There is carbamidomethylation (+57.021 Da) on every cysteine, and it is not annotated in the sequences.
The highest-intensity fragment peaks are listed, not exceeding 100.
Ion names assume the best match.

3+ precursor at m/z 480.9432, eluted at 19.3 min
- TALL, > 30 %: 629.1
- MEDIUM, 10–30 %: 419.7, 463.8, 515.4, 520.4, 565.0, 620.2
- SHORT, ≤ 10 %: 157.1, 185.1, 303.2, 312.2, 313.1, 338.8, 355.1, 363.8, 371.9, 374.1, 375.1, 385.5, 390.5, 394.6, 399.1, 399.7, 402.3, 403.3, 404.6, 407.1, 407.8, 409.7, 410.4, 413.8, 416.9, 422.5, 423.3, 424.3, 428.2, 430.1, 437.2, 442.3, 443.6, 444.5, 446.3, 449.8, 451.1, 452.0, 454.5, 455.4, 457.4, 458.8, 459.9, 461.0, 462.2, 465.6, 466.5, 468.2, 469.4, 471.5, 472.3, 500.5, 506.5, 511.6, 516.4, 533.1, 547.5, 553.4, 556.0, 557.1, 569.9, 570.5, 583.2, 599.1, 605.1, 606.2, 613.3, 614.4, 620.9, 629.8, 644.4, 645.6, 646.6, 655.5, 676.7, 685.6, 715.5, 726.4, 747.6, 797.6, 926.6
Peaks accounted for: no assignments
Peptide: unidentified

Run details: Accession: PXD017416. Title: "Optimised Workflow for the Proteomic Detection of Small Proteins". This one is from Bacillus subtilis subsp. subtilis str. 168. Experimental condition: strain: 168 trp+; material: cells (intracellular proteins); extract: Lys-C digest; method: LTQ Orbitrap Elite, CID. The fragments were produced by CID. Fragment masses are of low resolution, good to about 0.5 m/z.